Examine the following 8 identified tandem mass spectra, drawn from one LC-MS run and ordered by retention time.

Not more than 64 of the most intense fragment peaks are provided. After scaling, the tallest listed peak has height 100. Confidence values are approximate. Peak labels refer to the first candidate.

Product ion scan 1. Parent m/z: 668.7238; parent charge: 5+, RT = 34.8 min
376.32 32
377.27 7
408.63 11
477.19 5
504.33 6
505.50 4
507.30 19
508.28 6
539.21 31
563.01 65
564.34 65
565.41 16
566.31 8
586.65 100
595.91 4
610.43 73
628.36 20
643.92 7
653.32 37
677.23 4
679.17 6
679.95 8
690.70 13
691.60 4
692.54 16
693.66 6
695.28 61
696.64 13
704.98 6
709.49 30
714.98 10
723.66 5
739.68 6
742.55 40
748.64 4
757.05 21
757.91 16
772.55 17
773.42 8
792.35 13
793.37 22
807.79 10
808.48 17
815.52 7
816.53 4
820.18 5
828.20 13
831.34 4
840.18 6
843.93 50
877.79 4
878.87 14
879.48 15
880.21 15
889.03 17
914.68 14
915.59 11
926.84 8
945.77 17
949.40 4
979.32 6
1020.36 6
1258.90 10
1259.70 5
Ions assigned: 376.32 = y1; 377.27 = y1 isotope; 507.30 = y2; 508.28 = y2 isotope; 564.34 = y3; 565.41 = y3 isotope; 586.65 = b8++; 610.43 = b3-H2O; 628.36 = b3; 643.92 = b9++; 692.54 = y10++; 714.98 = b11++; 757.05 = y11++; 772.55 = b12++; 792.35 = y12++; 807.79 = b13++; 828.20 = y13++; 878.87 = b15++; 914.68 = b16++; 1258.90 = b22++
ID: (tmt)-LREEEVDADAADAAAAEEEDGEFLGMK(tmt) (very strong, 99%)
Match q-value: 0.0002; Species: Homo sapiens

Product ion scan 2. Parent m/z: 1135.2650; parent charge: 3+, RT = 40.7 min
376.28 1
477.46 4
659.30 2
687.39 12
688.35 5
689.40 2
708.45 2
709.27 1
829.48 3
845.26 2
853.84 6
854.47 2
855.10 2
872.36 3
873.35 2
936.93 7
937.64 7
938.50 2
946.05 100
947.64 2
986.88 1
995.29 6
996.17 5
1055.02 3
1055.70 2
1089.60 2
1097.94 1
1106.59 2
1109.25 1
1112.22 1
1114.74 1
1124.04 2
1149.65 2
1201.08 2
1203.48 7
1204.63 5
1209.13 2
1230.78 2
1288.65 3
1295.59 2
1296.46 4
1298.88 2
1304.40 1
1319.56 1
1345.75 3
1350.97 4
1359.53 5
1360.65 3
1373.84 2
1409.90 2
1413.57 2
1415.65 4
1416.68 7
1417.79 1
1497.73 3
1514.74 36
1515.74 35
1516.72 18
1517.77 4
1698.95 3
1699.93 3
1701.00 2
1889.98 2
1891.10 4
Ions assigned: 477.46 = y2; 659.30 = b4; 687.39 = y4; 829.48 = b6; 854.47 = y6-H2O; 872.36 = y6; 995.29 = y16++; 1055.02 = b19++; 1149.65 = y8; 1288.65 = y22++; 1415.65 = b12; 1497.73 = b13-NH3; 1514.74 = b13 or b27++; 1698.95 = b15; 1699.93 = b15 isotope; 1889.98 = y15
ID: (tmt)-MGQLGLGNQTDAVPSPAQIM(ox)YNGQPITK(tmt) (strong, 90%)
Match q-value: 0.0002; Species: Homo sapiens

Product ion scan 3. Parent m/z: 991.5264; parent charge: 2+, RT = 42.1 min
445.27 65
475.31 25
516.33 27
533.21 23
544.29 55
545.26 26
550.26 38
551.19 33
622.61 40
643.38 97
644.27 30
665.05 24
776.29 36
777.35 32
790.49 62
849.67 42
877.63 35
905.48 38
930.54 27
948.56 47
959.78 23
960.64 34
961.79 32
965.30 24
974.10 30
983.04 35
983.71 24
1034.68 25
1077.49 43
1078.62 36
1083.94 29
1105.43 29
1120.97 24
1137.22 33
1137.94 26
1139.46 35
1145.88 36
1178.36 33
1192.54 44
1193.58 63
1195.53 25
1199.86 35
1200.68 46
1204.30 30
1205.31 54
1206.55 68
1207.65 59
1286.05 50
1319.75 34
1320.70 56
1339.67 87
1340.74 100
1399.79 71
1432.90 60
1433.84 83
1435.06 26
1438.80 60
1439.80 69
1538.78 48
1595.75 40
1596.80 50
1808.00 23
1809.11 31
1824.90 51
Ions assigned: 445.27 = b2; 516.33 = a3; 533.21 = y4-NH3; 544.29 = b3; 545.26 = b3 isotope; 550.26 = y4; 643.38 = b4; 644.27 = b4 isotope; 776.29 = y6; 790.49 = b5; 877.63 = b6; 905.48 = y7; 930.54 = b7-H2O; 948.56 = b7; 1034.68 = y8; 1077.49 = b8; 1078.62 = b8 isotope; 1105.43 = y9; 1192.54 = y10; 1206.55 = b9; 1207.65 = b9 isotope; 1319.75 = b10; 1339.67 = y11; 1432.90 = b11; 1438.80 = y12; 1595.75 = b12; 1808.00 = b14; 1809.11 = b14 isotope
ID: (tmt)-SQVVFSAEELIYPDR (very strong, 99%)
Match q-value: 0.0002; Species: Homo sapiens

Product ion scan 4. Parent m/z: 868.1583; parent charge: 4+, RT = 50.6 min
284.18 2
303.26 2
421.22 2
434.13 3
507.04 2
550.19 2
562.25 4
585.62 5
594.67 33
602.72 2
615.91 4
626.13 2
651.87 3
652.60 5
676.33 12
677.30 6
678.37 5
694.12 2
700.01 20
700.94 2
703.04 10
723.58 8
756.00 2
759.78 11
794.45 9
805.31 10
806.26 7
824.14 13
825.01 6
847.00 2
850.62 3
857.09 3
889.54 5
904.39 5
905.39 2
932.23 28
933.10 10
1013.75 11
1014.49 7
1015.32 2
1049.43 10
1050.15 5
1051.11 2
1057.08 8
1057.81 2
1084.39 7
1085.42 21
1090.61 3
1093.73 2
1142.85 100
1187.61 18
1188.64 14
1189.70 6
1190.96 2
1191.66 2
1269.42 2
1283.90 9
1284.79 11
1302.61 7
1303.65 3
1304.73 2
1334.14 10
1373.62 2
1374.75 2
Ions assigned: 434.13 = y3; 562.25 = y4; 594.67 = y9++; 651.87 = y10++; 703.04 = b10++; 759.78 = b11++; 805.31 = y6; 806.26 = y6 isotope; 824.14 = b12++; 904.39 = y7; 905.39 = y7 isotope; 932.23 = b14++; 1013.75 = b15++; 1049.43 = b16++; 1085.42 = b7-H2O; 1090.61 = y8; 1187.61 = y9; 1188.64 = y9 isotope; 1283.90 = b20++; 1302.61 = y10; 1303.65 = y10 isotope; 1373.62 = y11; 1374.75 = y11 isotope
ID: (tmt)-RDAANC(cam)WTSLLESEYAADPWVQDQMQR (very strong, 99%)
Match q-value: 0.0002; Species: Homo sapiens

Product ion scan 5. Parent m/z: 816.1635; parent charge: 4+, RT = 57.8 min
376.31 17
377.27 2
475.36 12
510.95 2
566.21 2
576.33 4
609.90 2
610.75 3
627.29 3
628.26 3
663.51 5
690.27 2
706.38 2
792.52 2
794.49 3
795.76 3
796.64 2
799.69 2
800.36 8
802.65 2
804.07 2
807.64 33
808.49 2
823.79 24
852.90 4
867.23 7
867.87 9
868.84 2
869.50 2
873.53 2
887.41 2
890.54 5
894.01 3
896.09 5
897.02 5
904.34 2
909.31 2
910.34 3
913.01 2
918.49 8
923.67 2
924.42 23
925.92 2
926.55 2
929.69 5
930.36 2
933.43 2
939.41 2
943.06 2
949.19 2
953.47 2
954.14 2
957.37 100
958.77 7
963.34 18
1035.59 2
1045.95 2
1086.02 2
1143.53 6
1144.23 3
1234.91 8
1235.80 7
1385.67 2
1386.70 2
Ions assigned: 376.31 = y1; 377.27 = y1 isotope; 475.36 = y2; 576.33 = y3; 663.51 = y4; 794.49 = y5; 894.01 = y14++; 896.09 = b13++; 918.49 = y22-H2O+++; 924.42 = y22+++; 1234.91 = b19++
ID: (tmt)-NFNYHILSPC(cam)DLSNYTDLAMSTVK(tmt) (very strong, 99%)
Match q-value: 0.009; Species: Homo sapiens

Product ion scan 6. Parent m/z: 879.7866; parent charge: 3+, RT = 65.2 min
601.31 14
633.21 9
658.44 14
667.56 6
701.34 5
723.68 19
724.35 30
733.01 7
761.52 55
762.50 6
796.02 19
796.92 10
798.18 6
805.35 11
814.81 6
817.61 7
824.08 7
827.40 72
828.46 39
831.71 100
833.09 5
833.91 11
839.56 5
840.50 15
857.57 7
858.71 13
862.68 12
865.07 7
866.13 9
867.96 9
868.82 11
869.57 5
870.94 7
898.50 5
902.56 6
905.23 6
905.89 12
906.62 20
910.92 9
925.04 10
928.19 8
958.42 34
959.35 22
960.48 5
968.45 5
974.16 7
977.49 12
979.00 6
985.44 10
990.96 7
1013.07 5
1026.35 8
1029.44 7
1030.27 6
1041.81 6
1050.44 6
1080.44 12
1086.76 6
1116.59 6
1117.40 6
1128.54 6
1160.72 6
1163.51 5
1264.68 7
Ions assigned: 601.31 = y5; 733.01 = b10++; 761.52 = b11++; 796.02 = b12-H2O++; 805.35 = b12++; 827.40 = y7; 828.46 = y7 isotope; 831.71 = b13-H2O++; 840.50 = b13++; 905.89 = b14++; 958.42 = y8; 959.35 = y8 isotope; 977.49 = b6; 1029.44 = y9; 1116.59 = y10; 1163.51 = b7; 1264.68 = b8
ID: (tmt)-LTYQEIWTSLGSAMPEPESLR (strong, 90%)
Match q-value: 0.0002; Species: Homo sapiens

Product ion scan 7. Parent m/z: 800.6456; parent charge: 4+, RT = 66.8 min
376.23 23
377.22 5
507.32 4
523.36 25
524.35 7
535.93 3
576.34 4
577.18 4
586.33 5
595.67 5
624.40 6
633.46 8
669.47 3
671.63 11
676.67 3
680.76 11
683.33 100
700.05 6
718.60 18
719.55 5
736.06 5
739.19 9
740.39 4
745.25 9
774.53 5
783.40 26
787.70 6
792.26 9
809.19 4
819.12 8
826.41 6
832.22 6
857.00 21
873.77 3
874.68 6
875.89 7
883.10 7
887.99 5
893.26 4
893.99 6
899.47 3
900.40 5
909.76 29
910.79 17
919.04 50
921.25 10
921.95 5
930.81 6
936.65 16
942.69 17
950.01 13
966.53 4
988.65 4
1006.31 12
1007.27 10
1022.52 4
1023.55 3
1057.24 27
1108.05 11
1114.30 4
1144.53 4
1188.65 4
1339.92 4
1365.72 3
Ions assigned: 376.23 = y1; 377.22 = y1 isotope; 523.36 = y2; 524.35 = y2 isotope; 624.40 = y3; 680.76 = y10++; 683.33 = b9++; 718.60 = b10++; 739.19 = y4; 740.39 = y4 isotope; 745.25 = y11++; 826.41 = y5; 883.10 = y13++; 921.25 = b13++; 1006.31 = b15++; 1022.52 = b6; 1023.55 = b6 isotope
ID: (tmt)-IYNC(cam)ELENVAEFEGLTDFSDTFK(tmt) (very strong, 99%)
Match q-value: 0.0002; Species: Homo sapiens

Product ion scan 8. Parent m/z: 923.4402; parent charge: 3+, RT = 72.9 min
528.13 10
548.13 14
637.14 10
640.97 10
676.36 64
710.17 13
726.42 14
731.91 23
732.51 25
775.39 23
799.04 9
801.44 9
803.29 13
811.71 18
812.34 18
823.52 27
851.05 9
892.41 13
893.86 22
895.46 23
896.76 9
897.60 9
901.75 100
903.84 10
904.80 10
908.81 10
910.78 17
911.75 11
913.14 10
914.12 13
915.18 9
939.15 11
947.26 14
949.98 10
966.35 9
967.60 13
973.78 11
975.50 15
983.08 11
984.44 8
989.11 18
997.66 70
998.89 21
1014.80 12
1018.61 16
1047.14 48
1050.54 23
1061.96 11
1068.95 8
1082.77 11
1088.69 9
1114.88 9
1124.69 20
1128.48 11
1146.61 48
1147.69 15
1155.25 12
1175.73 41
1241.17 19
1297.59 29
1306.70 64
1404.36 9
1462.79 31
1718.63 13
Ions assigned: 676.36 = y5; 731.91 = y12++; 775.39 = y6; 823.52 = b5; 851.05 = b12-H2O++; 973.78 = y15++; 997.66 = b14++; 1047.14 = b15++; 1050.54 = y8; 1146.61 = b7; 1147.69 = b7 isotope; 1175.73 = b17++; 1241.17 = b18++; 1297.59 = b19++; 1306.70 = b8; 1462.79 = y12
ID: (tmt)-FDAFIC(cam)YC(cam)PSDIQFVQEMIR (strong, 90%)
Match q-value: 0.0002; Species: Homo sapiens

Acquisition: The specimen is from Homo sapiens. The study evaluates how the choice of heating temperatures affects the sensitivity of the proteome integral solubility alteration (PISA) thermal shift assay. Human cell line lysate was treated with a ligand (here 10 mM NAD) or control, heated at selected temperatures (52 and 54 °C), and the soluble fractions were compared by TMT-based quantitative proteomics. Lysates reduced (TCEP), alkylated (iodoacetamide), SP3 on-bead Lys-C/trypsin digestion, TMT labelling, pooling, high-pH reversed-phase fractionation into 24 fractions; LC-MS/MS with FAIMS on Orbitrap Fusion. Conditions of this sample: material: cell line lysate. Protein digestion was performed with trypsin. Instrument: Orbitrap Fusion (fragmentation by CID). Fragments were measured at unit resolution, so match them within 0.5 m/z.